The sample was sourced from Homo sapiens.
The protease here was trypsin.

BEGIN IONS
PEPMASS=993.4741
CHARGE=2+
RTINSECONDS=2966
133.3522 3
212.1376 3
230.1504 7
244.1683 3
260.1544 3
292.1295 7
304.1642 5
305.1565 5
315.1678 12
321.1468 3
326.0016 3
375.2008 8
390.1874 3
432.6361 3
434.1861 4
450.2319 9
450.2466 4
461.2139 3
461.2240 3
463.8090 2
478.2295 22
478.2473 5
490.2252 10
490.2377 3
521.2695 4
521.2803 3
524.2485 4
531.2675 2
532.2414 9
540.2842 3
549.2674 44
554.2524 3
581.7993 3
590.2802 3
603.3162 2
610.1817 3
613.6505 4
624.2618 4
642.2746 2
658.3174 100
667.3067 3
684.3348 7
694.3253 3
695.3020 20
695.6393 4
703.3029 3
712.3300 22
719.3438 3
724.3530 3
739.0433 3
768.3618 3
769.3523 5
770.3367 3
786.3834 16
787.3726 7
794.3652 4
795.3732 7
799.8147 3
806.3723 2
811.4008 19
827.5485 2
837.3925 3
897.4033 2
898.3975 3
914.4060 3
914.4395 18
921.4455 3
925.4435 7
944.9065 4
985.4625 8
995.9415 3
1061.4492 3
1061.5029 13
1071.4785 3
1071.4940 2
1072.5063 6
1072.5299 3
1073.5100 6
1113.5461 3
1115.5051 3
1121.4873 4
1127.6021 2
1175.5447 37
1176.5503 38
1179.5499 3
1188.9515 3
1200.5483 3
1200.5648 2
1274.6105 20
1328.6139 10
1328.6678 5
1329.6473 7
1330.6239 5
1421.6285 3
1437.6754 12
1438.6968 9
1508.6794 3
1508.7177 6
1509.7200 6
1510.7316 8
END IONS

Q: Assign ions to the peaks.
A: {"230.1504": "a2", "292.1295": "GYA internal", "304.1642": "y2", "315.1678": "b3", "375.2008": "y3", "450.2319": "a4", "478.2295": "b4", "490.2252": "y4", "521.2695": "a5", "524.2485": "YVNF internal", "549.2674": "b5", "658.3174": "y6", "684.3348": "a6", "694.3253": "b6-H2O", "712.3300": "b6", "719.3438": "y12^2+", "768.3618": "y7-H2O", "769.3523": "y7-NH3", "786.3834": "y7", "811.4008": "b7", "897.4033": "y8-NH3", "914.4395": "y8", "921.4455": "y16^2+", "925.4435": "b8", "1061.5029": "y9", "1072.5063": "b9", "1073.5100": "b9 iso1", "1175.5447": "y10", "1176.5503": "y10 iso1", "1200.5648": "b10", "1274.6105": "y11", "1328.6139": "b11", "1437.6754": "y12", "1508.7177": "y13", "1509.7200": "y13 iso1", "1510.7316": "y13 iso2"}

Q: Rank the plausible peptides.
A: (+57.02)-SLGYAYVNFQQPADAER
Chance of being right: 90%

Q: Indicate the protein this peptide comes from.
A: Polyadenylate-binding protein 1 (PABPC1, P11940), residues 51 to 67; number of other genes with the same peptide: 1.

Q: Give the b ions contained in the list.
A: b3, b4, b5, b6, b7, b8, b9, b10 and b11.

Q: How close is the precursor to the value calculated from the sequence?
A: Calc. m/z 993.4712, error +2.9 ppm.

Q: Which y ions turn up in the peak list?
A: y2, y3, y4, y6, y7, y8, y9, y10, y11, y12, y13 and y16.